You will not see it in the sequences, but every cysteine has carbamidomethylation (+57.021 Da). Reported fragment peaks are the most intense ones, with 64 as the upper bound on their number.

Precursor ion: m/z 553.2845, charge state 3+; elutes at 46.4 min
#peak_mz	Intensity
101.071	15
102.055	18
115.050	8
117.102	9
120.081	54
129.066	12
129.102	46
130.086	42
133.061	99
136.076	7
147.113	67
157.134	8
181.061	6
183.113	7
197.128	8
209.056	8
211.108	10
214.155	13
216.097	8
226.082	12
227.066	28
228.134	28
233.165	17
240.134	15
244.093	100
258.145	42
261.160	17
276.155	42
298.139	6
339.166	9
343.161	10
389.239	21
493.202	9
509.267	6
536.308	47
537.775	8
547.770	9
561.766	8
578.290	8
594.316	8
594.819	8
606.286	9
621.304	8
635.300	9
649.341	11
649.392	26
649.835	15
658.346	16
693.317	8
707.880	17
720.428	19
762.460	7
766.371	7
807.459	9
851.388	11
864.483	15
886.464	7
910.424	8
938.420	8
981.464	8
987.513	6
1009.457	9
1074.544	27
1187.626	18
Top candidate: unidentified

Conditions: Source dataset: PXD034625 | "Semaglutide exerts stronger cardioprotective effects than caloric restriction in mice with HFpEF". Sample source (organism): Mus musculus. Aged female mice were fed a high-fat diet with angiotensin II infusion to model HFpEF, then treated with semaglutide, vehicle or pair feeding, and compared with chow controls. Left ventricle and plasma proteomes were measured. Experimental condition: material: blood plasma. Proteolysis: trypsin. Fragmentation mode: HCD.